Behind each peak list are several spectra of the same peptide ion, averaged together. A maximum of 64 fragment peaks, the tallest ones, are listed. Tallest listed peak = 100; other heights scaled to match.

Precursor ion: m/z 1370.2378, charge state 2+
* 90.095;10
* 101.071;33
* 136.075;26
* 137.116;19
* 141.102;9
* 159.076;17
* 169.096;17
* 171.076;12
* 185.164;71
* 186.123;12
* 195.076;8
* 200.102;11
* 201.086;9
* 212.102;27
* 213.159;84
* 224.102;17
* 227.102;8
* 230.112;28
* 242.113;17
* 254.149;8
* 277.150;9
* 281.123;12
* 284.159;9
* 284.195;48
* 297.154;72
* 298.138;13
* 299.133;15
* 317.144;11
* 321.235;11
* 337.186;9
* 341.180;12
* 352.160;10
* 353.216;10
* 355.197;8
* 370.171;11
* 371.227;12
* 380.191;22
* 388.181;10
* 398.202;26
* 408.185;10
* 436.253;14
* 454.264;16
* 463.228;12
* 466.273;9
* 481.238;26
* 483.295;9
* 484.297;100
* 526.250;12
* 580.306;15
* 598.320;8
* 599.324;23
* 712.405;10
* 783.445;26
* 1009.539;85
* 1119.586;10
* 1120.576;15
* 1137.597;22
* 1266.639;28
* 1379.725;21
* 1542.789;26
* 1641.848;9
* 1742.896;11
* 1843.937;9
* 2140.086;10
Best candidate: VIASTKPAQTTVYLEQPEAIDYK(+8.01)R(+10.01) 0.99
Modifications: a heavy SILAC label on K23 and a heavy SILAC label on R24 | Formula: C110[13C]12H197N25[15N]6O39 | Theoretical neutral mass: 2738.4610 Da | Intensity explained: 75% | Residues the ladder does not order: V1-I2, T5-K6, P7-Q9, P17-E18, K23-R24
Marked peaks: {"y3": 484.297, "y8": 1009.539, "b2": 213.159, "int PAQ": 297.154, "a2": 185.164, "b3": 284.195, "Imm-Q": 101.071, "y10": 1266.639, "int QT": 230.112, "int QT-H2O": 212.102, "y12": 1542.789, "y6": 783.445, "Imm-Y": 136.075, "int PAQT": 398.202, "y4": 599.324, "y9": 1137.597, "y11": 1379.725, "int PA": 169.096, "int AS": 159.076, "b5-H2O": 454.264, "y9-NH3": 1120.576, "int PEA": 298.138, "int PEAID": 526.250, "b4": 371.227, "int AQ": 200.102, "y2": 321.235, "y14": 1742.896, "y18": 2140.086, "y5": 712.405, "b4-H2O": 353.216, "y9-H2O": 1119.586, "int PA-CO": 141.102, "int YL": 277.150, "int EA": 201.086, "y15": 1843.937, "y13": 1641.848, "int PAQTTV": 598.320, "int PE": 227.102}

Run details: The analysed material came from Escherichia coli. Fragmentation method: HCD.